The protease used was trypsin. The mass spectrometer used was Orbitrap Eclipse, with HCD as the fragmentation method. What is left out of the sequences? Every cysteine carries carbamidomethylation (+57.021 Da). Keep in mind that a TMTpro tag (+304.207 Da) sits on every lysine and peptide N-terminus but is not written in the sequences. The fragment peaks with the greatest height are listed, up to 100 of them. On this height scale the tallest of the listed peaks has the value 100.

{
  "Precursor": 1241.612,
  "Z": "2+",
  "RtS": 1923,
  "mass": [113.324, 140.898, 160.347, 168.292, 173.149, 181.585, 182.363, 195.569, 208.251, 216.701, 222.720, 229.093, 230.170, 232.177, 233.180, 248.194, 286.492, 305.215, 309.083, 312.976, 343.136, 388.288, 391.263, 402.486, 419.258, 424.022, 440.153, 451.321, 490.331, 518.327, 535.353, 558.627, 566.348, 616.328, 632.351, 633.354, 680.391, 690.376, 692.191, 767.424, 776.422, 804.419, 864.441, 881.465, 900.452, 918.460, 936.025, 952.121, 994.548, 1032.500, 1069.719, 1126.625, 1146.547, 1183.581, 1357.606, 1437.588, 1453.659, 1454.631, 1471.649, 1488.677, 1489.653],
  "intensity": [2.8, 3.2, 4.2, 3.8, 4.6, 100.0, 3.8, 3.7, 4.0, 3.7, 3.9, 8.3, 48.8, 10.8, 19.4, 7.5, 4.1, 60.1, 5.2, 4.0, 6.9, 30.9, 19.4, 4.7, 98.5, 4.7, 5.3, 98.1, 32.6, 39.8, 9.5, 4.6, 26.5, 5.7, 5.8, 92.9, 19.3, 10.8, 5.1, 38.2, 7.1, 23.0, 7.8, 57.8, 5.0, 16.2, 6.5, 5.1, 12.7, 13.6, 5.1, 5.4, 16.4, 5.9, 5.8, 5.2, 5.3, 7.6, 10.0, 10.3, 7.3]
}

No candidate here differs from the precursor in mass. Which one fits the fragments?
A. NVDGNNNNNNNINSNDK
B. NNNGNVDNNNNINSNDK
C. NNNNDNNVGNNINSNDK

It is A, NVDGNNNNNNNINSNDK.

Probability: 99%
Ion assignments: 451.32 [y1 +K]; 566.35 [y2 +D]; 680.39 [y3 +N]; 767.42 [y4 +S]; 881.47 [y5 +N]; 994.55 [y6 +I]; 419.26 [b1 +N]; 518.33 [b2 +V]; 633.35 [b3 +D]; 690.38 [b4 +G]; 804.42 [b5 +N]; 918.46 [b6 +N]; 1032.50 [b7 +N]; 1146.55 [b8 +N]; 1488.68 [b11 +NNN]; 864.44 [y5-NH3]; 616.33 [b3-NH3]; 900.45 [b6-H2O]; 1357.61 [b10-NH3]; 1471.65 [b11-NH3]; 391.26 [a1]; 490.33 [a2]; 776.42 [a5]; 229.09 [int. NN]; 343.14 [int. NNN]; 305.22 [tag ion]